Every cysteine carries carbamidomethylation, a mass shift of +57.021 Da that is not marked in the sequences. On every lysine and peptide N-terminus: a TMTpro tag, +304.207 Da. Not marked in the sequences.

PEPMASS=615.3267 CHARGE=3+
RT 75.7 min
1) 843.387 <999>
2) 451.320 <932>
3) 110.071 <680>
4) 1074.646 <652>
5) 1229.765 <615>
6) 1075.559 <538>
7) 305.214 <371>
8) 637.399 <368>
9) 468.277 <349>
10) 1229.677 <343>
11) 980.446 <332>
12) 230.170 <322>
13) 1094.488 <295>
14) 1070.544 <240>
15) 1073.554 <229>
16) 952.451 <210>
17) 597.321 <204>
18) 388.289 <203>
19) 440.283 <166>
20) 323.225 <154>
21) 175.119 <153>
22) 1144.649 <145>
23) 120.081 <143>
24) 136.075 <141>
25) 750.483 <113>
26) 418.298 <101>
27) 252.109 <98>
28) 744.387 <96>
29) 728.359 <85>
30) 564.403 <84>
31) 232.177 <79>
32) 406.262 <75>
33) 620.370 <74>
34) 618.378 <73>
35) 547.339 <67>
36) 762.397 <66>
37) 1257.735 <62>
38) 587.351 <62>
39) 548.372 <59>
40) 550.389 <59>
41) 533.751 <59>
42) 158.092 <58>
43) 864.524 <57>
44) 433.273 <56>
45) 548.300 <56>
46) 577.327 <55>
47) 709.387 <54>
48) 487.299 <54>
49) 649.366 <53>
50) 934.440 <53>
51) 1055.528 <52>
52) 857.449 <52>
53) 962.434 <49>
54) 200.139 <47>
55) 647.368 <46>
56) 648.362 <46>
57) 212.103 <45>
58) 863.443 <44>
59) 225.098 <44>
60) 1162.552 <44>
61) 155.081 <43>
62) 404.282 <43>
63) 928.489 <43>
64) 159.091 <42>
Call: YEMDHNIWK [confident]
Modifications: only the fixed ones; Monoisotopic mass: 1842.9584 Da; Source protein: Nuclear pore complex protein Nup107 (Nup107, Q8BH74); Species: Mus musculus; Order not fixed by the main ion series: none
Assigned peaks: y1 451.320, y2 637.399, y3 750.483, y4 864.524, b1 468.277, b2 597.321, b3 728.359, b4 843.387, b5 980.446, b6 1094.488, y2-NH3 620.370, b5-H2O 962.434, a1 440.283, a5 952.451, int HN 252.109, immonium H 110.071, immonium Y 136.075, immonium W 159.091, whole tag 305.214

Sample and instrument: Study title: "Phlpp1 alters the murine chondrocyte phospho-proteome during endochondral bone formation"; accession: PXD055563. The sample comes from Mus musculus. Recorded for this sample: material: chondrocytes; extract: total protein (unenriched); fraction: 06. Enzyme used for proteolysis: trypsin. The mass spectrometer used for acquisition was Orbitrap Fusion Lumos.